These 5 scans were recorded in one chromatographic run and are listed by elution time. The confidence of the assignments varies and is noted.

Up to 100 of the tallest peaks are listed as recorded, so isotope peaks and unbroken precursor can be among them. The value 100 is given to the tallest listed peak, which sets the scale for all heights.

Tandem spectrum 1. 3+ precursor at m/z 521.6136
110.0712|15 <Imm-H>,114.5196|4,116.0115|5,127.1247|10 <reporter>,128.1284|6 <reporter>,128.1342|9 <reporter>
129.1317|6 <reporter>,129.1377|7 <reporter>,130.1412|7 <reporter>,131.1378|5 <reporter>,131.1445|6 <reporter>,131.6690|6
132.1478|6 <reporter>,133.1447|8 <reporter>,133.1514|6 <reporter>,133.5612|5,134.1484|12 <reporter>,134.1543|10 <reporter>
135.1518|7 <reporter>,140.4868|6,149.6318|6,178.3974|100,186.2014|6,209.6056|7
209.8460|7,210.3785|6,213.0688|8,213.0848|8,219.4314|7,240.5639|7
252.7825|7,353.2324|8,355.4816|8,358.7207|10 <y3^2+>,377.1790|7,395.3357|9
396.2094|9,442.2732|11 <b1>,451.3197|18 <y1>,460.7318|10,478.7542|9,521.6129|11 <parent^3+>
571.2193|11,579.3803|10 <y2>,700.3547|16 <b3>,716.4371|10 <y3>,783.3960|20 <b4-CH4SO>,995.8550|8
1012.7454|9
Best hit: [TMTpro]-HEEM[Oxidation]HQK[TMTpro] [0.75]

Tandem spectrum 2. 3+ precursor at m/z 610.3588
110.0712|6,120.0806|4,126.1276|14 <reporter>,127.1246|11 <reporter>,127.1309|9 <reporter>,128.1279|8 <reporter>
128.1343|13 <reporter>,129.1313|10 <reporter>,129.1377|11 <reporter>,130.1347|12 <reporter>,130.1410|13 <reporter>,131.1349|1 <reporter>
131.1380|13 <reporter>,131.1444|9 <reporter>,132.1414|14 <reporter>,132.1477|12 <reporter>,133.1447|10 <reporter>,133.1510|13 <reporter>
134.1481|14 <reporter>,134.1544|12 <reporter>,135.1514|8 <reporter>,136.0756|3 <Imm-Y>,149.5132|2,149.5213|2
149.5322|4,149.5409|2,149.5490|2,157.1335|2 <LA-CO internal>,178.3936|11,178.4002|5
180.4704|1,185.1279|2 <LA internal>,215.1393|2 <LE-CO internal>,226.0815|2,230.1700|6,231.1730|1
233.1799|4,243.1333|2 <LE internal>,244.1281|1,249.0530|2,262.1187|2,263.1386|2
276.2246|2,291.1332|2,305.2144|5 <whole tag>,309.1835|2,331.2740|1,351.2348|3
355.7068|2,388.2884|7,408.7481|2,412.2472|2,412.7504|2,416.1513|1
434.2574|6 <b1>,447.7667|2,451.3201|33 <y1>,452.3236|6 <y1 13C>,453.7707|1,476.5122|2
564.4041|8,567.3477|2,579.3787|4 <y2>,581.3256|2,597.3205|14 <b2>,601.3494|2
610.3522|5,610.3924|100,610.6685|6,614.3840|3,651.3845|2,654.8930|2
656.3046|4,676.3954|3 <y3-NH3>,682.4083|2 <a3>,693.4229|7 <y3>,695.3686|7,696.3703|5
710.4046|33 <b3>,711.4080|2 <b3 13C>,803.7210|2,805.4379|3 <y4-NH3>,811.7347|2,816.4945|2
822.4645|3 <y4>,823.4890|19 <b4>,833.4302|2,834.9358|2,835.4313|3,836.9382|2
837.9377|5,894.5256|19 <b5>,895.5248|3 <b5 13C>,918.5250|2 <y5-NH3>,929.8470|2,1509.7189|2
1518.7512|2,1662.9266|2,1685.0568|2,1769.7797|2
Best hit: [TMTpro]-EYILALENQK[TMTpro] [0.99]
Mods: a TMTpro tag on the N-terminus and a TMTpro tag on K10; Calculated monoisotopic mass: 1828.0591 Da; Mass error: -2.5 ppm; Backbone bonds with an ion: 9 of 9; Order taken from the database: none

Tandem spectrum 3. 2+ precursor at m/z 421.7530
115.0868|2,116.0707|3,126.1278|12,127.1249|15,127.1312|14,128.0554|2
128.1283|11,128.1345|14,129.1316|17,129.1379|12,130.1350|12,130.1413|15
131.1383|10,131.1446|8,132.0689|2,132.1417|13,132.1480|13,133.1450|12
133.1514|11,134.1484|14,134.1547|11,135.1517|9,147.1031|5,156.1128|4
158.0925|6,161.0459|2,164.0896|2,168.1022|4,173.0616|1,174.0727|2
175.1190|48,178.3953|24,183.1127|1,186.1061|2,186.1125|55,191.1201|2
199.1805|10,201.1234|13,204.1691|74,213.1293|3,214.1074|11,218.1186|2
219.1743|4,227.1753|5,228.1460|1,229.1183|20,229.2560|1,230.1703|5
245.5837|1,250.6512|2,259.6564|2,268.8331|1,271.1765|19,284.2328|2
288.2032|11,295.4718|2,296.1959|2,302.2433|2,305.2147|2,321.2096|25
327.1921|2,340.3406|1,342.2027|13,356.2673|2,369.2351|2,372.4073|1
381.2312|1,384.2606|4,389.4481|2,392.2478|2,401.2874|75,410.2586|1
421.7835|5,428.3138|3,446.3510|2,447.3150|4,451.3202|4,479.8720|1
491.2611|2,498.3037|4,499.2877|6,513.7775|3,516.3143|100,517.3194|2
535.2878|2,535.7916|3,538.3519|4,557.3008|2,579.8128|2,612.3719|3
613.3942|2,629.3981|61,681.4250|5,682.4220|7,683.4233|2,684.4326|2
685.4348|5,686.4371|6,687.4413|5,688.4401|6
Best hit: unknown

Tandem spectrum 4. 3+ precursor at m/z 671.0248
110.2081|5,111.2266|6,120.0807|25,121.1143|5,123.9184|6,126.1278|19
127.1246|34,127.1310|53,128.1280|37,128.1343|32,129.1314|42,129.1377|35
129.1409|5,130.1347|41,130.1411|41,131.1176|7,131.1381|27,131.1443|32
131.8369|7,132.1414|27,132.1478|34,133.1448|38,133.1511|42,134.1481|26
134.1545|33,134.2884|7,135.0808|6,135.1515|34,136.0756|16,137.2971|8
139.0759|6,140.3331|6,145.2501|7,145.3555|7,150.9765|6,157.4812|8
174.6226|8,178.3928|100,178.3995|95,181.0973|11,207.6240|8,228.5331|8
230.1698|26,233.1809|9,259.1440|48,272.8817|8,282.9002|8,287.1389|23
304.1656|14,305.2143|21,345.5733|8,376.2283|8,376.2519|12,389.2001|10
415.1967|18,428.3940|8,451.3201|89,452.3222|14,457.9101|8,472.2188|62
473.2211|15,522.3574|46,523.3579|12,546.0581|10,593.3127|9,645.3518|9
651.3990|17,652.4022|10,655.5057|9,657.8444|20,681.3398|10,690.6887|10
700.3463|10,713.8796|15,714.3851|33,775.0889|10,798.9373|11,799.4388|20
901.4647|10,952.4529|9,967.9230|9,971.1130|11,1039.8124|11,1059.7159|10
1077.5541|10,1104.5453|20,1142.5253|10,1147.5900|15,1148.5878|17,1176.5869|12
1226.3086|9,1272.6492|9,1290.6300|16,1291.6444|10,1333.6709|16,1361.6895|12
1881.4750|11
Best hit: unassigned

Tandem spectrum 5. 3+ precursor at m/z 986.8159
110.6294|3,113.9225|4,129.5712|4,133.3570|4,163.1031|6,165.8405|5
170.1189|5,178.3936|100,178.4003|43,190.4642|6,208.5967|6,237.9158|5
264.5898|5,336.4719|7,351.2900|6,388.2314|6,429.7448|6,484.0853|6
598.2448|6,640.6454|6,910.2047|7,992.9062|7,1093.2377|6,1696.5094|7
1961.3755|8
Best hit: no peptide assigned

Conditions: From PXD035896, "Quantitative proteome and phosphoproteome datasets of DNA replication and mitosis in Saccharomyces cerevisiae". Organism(s): Saccharomyces cerevisiae. Cells harvested by centrifugation, rinsed with 20% TCA, digested, TMT-labelled and multiplexed; proteome and phosphopeptide-enriched fractions analysed on Orbitrap Fusion Lumos and Orbitrap Eclipse. Recorded for this sample: strain: W303; material: cells; genotype: wild type; medium: YEPD (yeast extract, peptone, glucose); method: TMT isobaric labelling. enzyme=trypsin. The technique used to fragment the peptides was HCD.